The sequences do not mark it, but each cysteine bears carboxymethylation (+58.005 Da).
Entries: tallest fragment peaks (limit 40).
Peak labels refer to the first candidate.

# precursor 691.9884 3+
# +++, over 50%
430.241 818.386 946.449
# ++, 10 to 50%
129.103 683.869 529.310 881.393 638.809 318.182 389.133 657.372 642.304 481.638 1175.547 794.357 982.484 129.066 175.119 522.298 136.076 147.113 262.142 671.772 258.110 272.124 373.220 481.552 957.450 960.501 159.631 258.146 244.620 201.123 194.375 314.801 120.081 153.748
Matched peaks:
* 129.066 = b2
* 175.119 = y1
* 258.110 = b3
* 258.146 = int SAV
* 373.220 = y3
* 430.241 = y4
* 529.310 = y5
* 657.372 = y6
* 818.386 = y7
* 881.393 = b10-H2O
* 946.449 = y8
* 1175.547 = y11
What it could be:
#1 GAEPETGSAVSAAQCQVGPTR | 0.99
PTMs: only the fixed ones
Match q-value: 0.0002
From protein: Translation initiation factor eIF2B subunit delta (EIF2B4, Q9UI10)
Residues: 55-75
Organism: Homo sapiens
Precursor neutral mass: 2072.943 Da
Residues whose order the peaks leave open: G1-A2, P4-V10, S11-A13, P19-T20

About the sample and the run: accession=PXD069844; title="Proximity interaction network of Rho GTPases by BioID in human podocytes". Biological source: Homo sapiens. Experimental condition: material: immortalized podocytes, streptavidin pulldown; treatment: BioID bait Rac1; genotype: nucleotide-free mutant. The peptides result from digestion with trypsin. Source instrument: Orbitrap Fusion.